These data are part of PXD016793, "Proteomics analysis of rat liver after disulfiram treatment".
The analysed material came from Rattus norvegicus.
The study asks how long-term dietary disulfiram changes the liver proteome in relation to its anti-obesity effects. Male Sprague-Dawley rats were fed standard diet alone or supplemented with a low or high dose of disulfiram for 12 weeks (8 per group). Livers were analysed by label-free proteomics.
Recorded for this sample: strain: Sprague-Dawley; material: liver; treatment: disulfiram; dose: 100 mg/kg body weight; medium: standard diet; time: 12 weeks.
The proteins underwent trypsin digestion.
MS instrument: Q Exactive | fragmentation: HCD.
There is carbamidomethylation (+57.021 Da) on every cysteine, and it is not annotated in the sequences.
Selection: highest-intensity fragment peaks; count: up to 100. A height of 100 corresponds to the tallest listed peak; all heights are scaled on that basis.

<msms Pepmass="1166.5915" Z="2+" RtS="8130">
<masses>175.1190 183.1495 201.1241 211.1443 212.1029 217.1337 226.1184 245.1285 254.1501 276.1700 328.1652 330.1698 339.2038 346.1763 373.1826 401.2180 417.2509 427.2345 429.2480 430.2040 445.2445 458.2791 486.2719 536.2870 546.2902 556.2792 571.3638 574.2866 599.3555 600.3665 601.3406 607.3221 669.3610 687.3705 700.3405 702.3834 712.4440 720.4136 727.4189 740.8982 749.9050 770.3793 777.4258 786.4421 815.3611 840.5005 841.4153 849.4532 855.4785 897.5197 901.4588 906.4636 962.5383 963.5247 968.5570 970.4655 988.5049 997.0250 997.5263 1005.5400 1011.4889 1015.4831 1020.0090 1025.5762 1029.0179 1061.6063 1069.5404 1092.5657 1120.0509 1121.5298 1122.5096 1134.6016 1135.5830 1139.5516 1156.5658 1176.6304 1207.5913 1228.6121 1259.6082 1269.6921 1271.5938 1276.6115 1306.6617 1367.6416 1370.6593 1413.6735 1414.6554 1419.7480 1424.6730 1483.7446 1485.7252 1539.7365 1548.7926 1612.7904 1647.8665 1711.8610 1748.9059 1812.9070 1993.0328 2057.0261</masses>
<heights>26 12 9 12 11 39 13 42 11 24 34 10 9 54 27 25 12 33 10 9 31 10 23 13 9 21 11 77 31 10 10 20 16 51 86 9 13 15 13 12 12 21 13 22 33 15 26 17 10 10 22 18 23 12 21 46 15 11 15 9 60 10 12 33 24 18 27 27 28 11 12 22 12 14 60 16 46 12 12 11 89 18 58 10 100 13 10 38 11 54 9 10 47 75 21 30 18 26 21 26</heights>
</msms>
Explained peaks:
y1 +R: 175.1190
y4 +TM[Oxidation]L: 536.2870
y5 +A: 607.3221
y6 +Y: 770.3793
y7 +A: 841.4153
y8 +E: 970.4655
y9 +V: 1069.5404
y10 +S: 1156.5658
y11 +D: 1271.5938
y12 +V: 1370.6593
y13 +I: 1483.7446
y14 +E: 1612.7904
y15 +V: 1711.8610
y16 +T: 1812.9070
y18 +PF: 2057.0261
y18²⁺: 1029.0179
b2 +FK: 276.1700
b6: 720.4136
b7 +E: 849.4532
b8 +I: 962.5383
b9 +V: 1061.6063
b10 +D: 1176.6304
y7-CH4SO: 777.4258
y8-CH4SO: 906.4636
y9-CH4SO: 1005.5400
y10-CH4SO: 1092.5657
y10-NH3: 1139.5516
y11-CH4SO: 1207.5913
y12-CH4SO: 1306.6617
y13-CH4SO: 1419.7480
y14-CH4SO: 1548.7926
y15-CH4SO: 1647.8665
y16-CH4SO: 1748.9059
y18-CH4SO: 1993.0328
y18-H2O²⁺: 1020.0090
prec-CH4SO²⁺: 1134.6016
int. PFT-H2O: 328.1652
int. PFT: 346.1763
int. PFTV: 445.2445
int. PFTVE: 574.2866
int. PFTVEI: 687.3705
Match: FKPFTVEIVDSVEAYATM[Oxidation]LR 0.90
PTMs: oxidation on M18; Elemental formula: C107H166N24O32S; Precursor error: -5.8 ppm; Cleavages seen: 15 of 19; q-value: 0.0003; Protein: Phosphoglucomutase-1 (Pgm1, P38652); Residues: 181-200; Observed mass: 2331.168 Da; Order taken from the database: F1-K2, P3-F4, T17-L19